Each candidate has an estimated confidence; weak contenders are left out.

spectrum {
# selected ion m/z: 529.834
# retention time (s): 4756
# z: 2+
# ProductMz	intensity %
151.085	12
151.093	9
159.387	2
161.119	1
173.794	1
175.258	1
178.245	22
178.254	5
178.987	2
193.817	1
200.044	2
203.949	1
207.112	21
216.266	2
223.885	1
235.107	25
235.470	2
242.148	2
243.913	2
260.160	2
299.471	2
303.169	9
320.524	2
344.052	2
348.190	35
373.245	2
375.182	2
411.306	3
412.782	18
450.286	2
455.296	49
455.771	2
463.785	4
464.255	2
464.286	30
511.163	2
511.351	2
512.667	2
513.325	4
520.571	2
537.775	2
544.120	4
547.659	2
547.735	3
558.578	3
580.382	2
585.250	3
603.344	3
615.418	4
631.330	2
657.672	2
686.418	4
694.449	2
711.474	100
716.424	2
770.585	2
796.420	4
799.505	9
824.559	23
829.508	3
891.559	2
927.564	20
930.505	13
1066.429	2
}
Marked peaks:
- y2, 260.160
- y3, 373.245
- y6, 711.474
- y7, 824.559
- y7 2+, 412.782
- b2, 235.107
- b3, 348.190
- b6, 686.418
- b7, 799.505
- b8, 927.564
- b8 2+, 464.286
- y2-H2O, 242.148
- y6-NH3, 694.449
- b8-NH3 2+, 455.771
- a2, 207.112
- internal PKILQ, 580.382
Suggested sequence: AYLPKILQI (80%) / AYIPKLLQL (20%)
Precursor neutral mass: 1057.653 Da

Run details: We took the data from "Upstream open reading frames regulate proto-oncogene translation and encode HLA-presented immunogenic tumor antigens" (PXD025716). The sample was obtained from Homo sapiens. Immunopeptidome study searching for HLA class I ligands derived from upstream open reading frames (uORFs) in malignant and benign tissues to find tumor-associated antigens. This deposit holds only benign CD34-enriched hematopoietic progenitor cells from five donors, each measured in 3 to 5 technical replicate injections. The sample: material: CD34-enriched hematopoietic progenitor cells from mobilized blood; clinical group: benign (no hematological malignancy); extract: HLA class I peptides (W6/32 immunoaffinity); method: nano-LC-MS/MS, Orbitrap Fusion Lumos, CID, positive. Proteolytic digestion was not part of the sample preparation. MS/MS fragmentation: CID.